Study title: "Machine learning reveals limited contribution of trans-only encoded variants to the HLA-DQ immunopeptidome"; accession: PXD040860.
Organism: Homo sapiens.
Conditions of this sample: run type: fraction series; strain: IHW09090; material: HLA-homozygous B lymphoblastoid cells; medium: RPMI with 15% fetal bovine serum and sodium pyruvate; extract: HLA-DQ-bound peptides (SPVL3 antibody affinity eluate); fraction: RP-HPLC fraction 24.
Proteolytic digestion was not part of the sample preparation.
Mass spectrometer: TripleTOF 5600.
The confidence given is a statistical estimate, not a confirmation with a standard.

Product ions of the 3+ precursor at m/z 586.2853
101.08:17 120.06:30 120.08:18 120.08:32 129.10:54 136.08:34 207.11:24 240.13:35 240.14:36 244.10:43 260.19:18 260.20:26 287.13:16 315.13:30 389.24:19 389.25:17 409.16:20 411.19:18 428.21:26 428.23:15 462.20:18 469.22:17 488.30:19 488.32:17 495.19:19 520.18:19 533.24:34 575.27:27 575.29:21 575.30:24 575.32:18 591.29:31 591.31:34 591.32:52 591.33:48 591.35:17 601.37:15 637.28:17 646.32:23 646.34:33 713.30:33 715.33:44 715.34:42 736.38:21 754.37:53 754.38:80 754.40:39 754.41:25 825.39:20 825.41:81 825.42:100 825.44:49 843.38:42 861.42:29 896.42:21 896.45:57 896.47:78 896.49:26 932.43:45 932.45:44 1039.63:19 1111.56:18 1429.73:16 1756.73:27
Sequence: INEAFASQAAYCVEKL (confidence 90%)
Formula: C78H121N19O25S
Precursor error: -9.2 ppm
Explained intensity: 36%
Bonds covered: 10 of 15
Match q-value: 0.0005
Protein: 3-ketoacyl-CoA thiolase, peroxisomal (ACAA1, P09110)
Protein positions: 344-359
Organism: Homo sapiens
Observed mass: 1755.834 Da
Assigned peaks: immonium F at 120.08; immonium Y at 136.08; y2 at 260.20; internal NEA at 315.13; y3 at 389.24; b4-17 at 411.19; b4 at 428.21; y4 at 488.30; internal YCVE at 495.19; b5 at 575.29; y5 at 591.32; b6 at 646.32; b7-18 at 715.34; y6-18 at 736.38; y6 at 754.38; y7 at 825.42; b8-18 at 843.38; b8 at 861.42; y8 at 896.45; b9 at 932.45; y10 at 1111.56